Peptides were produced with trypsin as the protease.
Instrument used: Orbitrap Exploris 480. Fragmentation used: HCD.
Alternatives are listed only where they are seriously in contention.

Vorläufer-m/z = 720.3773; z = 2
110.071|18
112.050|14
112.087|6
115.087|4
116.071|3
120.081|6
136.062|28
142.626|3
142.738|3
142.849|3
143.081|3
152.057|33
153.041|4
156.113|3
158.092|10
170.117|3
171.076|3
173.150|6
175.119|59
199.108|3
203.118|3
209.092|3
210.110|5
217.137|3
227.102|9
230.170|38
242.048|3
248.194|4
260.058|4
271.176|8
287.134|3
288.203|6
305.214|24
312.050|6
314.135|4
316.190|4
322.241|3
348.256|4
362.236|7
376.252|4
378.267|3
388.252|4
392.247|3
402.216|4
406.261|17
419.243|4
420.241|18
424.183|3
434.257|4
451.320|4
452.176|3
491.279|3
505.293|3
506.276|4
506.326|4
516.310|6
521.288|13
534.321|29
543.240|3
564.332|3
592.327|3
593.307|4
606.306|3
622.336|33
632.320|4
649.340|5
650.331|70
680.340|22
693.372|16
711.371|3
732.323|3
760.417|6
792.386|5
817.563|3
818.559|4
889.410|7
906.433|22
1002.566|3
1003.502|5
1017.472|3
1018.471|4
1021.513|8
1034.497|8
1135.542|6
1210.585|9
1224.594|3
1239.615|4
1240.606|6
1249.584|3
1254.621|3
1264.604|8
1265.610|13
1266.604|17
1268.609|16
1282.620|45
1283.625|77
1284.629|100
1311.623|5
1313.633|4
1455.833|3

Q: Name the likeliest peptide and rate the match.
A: [TMTpro]-TQPESSSMLR
Probability: 99%

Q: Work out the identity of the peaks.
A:
| m/z | ion |
|---|---|
| 175.119 | y1 |
| 288.203 | y2 |
| 419.243 | y3 |
| 506.276 | y4 |
| 593.307 | y5 |
| 680.340 | y6 |
| 906.433 | y8 |
| 1034.497 | y9 |
| 406.261 | b1 |
| 534.321 | b2 |
| 760.417 | b4 |
| 1021.513 | b7 |
| 158.092 | y1-NH3 |
| 271.176 | y2-NH3 |
| 402.216 | y3-NH3 |
| 889.410 | y8-NH3 |
| 1017.472 | y9-NH3 |
| 516.310 | b2-H2O |
| 1003.502 | b7-H2O |
| 378.267 | a1 |
| 506.326 | a2 |
| 711.371 | parent-H2O++ |
| 314.135 | int(PES) |
| 112.087 | immonium R-NH3 |
| 305.214 | cleaved tag |

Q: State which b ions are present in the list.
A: b1, b2, b4 and b7.